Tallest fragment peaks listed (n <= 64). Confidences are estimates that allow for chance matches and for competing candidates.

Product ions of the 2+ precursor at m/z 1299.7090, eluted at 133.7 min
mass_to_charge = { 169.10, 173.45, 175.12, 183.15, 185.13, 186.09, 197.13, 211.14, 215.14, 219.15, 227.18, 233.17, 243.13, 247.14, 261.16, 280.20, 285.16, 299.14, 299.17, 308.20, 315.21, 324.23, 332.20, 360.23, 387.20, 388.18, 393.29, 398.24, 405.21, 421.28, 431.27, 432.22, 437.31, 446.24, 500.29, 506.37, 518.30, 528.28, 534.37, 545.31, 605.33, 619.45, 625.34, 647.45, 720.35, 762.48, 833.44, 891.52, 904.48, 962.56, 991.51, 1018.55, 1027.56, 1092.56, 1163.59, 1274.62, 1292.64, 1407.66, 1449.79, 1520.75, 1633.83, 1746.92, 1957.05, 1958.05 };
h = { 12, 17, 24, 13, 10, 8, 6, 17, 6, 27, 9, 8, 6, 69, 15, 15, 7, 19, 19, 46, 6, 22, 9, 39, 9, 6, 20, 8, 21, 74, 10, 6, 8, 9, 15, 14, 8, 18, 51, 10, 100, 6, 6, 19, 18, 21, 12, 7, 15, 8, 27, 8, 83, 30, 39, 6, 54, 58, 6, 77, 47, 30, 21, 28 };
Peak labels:
175.12	y1
183.15	internal-PI-CO
185.13	internal-LA
186.09	internal-AN
197.13	internal-IT-H2O
211.14	internal-PI
215.14	internal-IT
219.15	a2
227.18	internal-IL
233.17	internal-FL-CO
247.14	b2
261.16	internal-FL
299.17	internal-LAN
308.20	internal-PPI
324.23	internal-PIL
332.20	internal-FLA
360.23	b3
387.20	y3-H2O
388.18	y3-NH3
405.21	y3
421.28	internal-PPIL
431.27	b4
437.31	internal-PILI
446.24	internal-FLAN
500.29	y4-H2O
518.30	y4
528.28	b5-NH3
534.37	internal-PPILI
545.31	b5
605.33	y5
625.34	b6-NH3
647.45	internal-PPILIL
720.35	y6
833.44	y7
904.48	y8
991.51	y9
1018.55	y19-H2O++
1027.56	y19++
1092.56	y10
1163.59	y11
1274.62	y12-H2O
1292.64	y12
1407.66	y13
1520.75	y14
1633.83	y15
1746.92	y16
1957.05	y18
1958.05	y18 isotope
Best candidate: VFLANPPILILDEATSALDSITER
Confidence: near certain, 99%
Competing matches: none
PTMs: none
Calculated monoisotopic mass: 2597.3952 Da
Precursor mass error: +3.2 ppm
Explained intensity: 88%
Bonds covered: 20 of 23
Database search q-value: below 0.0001
Protein: ABC transporter, ATP-binding protein (HMPREF0397_0955, D5RCM0)
Residues: 480-503
Organism: Fusobacterium nucleatum
Precursor neutral mass: 2597.403 Da
Residues whose order the peaks leave open: V1-F2, P7-I8, T22-E23

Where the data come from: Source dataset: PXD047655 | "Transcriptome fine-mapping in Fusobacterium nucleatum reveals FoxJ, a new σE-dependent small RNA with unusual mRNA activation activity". Organism(s): Fusobacterium nucleatum subsp. nucleatum ATCC 23726. The study maps transcript 5' and 3' ends in Fusobacterium nucleatum and characterises FoxJ, a sigma E-dependent small RNA. Proteomics compared cells overexpressing FoxJ from a plasmid with empty-plasmid controls, by analysis of an excised SDS gel band and by label-free total proteome analysis. Recorded for this sample: strain: ATCC 23726; material: cells; genome: NZ_CP028109.1. Cleavage enzyme: trypsin. The instrument was Orbitrap Fusion, and the fragmentation method was HCD.